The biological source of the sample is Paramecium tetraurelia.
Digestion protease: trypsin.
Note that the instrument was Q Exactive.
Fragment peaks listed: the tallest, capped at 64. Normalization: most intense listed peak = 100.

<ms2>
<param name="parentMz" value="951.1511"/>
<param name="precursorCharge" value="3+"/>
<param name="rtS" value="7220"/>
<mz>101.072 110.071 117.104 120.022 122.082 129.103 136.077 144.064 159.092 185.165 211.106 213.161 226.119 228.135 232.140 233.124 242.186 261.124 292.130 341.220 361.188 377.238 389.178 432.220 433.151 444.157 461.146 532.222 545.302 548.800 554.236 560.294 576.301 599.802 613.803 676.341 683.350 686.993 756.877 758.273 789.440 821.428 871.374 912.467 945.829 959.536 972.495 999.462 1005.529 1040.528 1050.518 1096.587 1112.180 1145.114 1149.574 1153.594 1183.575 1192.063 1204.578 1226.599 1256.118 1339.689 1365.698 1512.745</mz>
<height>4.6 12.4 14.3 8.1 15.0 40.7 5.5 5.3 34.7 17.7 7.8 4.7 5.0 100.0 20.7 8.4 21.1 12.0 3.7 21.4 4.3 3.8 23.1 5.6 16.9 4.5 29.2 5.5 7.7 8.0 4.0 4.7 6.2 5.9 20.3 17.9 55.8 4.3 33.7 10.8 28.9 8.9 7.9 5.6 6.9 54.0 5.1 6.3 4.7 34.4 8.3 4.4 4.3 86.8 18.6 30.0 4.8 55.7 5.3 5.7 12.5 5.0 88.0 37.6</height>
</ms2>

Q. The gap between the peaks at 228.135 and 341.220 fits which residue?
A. The gap equals 113.085 and corresponds to leucine or isoleucine (L/I), which has a residue mass of 113.084.

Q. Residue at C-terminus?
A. Residue: arginine (R).

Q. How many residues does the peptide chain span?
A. Residues: 25.

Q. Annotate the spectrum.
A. 232.14 [y2+ +GR]; 361.19 [y3+ +E]; 432.22 [y4+ +A]; 545.30 [y5+ +L]; 676.34 [y6+ +M]; 789.44 [y7+ +I]; 959.54 [y9+ +GI]; 1096.59 [y10+ +H]; 548.80 [y10++]; 1153.59 [y11+ +G]; 1365.70 [y13+ +PD]; 683.35 [y13++]; 1512.75 [y14+ +F]; 756.88 [y14++]; 1192.06 [y21++]; 1256.12 [y22++ +K]; 228.14 [b2+ +VQ]; 341.22 [b3+ +I]; 912.47 [b8+]; 1040.53 [b9+ +Q]; 1226.60 [b10+ +W]; 613.80 [b10++]; 1339.69 [b11+ +I]; 1183.58 [y21-NH3++]; 211.11 [b2-NH3+]; 226.12 [internal-PQ]; 242.19 [internal-IK]; 444.16 [internal-PQCD]; 101.07 [Q immonium]; 110.07 [H immonium]; 159.09 [W immonium]

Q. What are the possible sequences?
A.
#1 VQIKPQCDQWIFPDGHGIIMLAEGR (confidence 99%)

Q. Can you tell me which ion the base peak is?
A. Ion: b2+. m/z: 228.135. Corresponds to the first 2 residues (VQ), charge 1+.

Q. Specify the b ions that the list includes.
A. b2, b3, b8, b9, b10 and b11.

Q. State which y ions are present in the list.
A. y2, y3, y4, y5, y6, y7, y9, y10, y11, y13, y14, y21 and y22.